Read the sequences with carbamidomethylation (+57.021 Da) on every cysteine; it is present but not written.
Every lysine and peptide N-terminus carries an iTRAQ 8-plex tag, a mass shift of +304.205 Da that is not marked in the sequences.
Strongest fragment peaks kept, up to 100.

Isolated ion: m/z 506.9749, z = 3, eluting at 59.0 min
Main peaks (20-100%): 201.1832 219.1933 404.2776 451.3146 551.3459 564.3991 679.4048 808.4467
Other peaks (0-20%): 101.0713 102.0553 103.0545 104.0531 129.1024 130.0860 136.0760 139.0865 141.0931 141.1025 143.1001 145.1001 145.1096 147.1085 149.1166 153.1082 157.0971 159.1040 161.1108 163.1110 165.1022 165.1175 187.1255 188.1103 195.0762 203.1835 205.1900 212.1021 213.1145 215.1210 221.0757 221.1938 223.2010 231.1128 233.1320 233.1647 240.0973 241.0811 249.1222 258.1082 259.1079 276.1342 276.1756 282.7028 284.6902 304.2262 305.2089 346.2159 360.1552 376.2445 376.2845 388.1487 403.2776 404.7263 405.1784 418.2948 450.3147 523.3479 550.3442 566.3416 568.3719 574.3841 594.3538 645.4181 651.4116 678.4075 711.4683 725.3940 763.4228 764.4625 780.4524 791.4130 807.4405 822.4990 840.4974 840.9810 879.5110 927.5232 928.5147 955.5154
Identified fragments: {"101.0713": "imm(Q)", "102.0553": "imm(E)", "240.0973": "internal QE-H2O", "258.1082": "internal QE", "276.1342": "internal FQ", "282.7028": "y2++", "305.2089": "cleaved tag", "376.2845": "a1", "404.2776": "b1", "451.3146": "y1", "523.3479": "a2", "551.3459": "b2", "564.3991": "y2", "651.4116": "a3", "679.4048": "b3", "711.4683": "y3", "780.4524": "a4", "791.4130": "b4-NH3", "808.4467": "b4", "822.4990": "y4-H2O", "927.5232": "a5", "955.5154": "b5"}
Call: VFQEFIK, probability 0.99
PTMs: only the fixed ones
Precursor mass error: -2.5 ppm
Intensity explained: 55%
Backbone bonds with an ion: 6 of 6
Residues the ladder does not order: none

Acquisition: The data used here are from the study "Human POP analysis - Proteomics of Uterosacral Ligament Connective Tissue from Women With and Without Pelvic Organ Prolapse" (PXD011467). The biological material was derived from Homo sapiens. Conditions of this sample: material: uterosacral ligament connective tissue. The enzyme used for digestion was trypsin. Measured on Q Exactive.